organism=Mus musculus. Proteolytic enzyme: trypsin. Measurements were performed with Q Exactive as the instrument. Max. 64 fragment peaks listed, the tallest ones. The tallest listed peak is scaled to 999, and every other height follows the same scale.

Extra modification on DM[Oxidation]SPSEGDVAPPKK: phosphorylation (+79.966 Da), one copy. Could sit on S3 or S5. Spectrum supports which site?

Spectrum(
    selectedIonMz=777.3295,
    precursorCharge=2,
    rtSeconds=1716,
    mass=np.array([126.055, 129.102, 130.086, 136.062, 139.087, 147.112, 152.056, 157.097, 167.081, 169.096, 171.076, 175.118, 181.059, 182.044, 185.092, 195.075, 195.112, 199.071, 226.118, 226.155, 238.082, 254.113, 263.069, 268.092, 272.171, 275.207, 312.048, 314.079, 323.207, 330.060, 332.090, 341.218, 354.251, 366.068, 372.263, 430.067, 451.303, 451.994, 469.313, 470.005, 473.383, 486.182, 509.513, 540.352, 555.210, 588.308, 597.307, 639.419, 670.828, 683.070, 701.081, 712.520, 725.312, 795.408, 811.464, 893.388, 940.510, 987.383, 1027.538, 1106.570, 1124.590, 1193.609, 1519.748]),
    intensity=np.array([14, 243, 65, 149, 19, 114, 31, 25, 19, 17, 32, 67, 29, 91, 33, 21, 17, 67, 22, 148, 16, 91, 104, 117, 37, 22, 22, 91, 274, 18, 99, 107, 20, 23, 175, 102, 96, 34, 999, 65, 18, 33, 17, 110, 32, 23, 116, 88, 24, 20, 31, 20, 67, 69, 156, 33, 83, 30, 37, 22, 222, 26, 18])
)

Take b3+ at 430.067, y10+ at 1027.538 and y11+ at 1124.590: this evidence fits S3 and not S5. The residue carrying it is S3: DM[Oxidation]S[Phospho]PSEGDVAPPKK.

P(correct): 0.99
Peak annotations: 129.102 y1-H2O+, 130.086 y1-NH3+, 147.112 y1+, 157.097 int(PS-CO), 167.081 int(PS-H2O), 169.096 int(AP), 185.092 int(PS), 195.112 int(PP), 199.071 b2-CH4SO+, 226.155 int(PK), 263.069 b2+, 275.207 y2+, 323.207 int(PPK), 332.090 b3-H3PO4+, 354.251 y3-H2O+, 366.068 b3-CH4SO+, 372.263 y3+, 430.067 b3+, 451.303 y4-H2O+, 469.313 y4+, 486.182 int(PSEGD), 540.352 y5+, 597.307 y12-H3PO4++, 639.419 y6+, 670.828 y13-H3PO4++, 811.464 y8+, 940.510 y9+, 987.383 b10-H3PO4+, 1027.538 y10+, 1106.570 y11-H2O+, 1124.590 y11+, 1193.609 y12-H3PO4+